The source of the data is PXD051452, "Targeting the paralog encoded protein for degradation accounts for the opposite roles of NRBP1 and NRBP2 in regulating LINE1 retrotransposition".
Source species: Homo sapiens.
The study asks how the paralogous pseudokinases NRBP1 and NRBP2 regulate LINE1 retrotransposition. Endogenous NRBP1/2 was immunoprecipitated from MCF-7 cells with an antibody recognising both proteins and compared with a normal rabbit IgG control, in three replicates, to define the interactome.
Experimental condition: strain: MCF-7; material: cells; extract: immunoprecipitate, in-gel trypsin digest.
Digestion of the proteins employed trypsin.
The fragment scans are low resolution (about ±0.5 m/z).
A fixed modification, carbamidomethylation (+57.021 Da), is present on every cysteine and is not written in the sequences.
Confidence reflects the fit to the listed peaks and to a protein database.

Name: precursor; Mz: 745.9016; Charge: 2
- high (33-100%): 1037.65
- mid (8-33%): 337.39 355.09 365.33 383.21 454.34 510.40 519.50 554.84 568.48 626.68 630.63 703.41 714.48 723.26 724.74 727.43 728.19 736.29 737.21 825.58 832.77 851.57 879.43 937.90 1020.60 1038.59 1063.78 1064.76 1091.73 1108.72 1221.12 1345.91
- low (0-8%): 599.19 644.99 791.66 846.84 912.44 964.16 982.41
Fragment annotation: y7 825.58, y9 1037.65, y9^2 519.50, y10 1108.72, y10^2 554.84, b5 454.34, y9-17 1020.60, y9-18^2 510.40, b4-18 or y3-18 365.33, y3 or b4 383.21, b11-17 or y10-17 1091.73, p-18^2 737.21, y9 13C 1038.59
Ranked matches: {"[Delta:H(2)C(2)]-IGSVAPDTINNHVK": "35%"}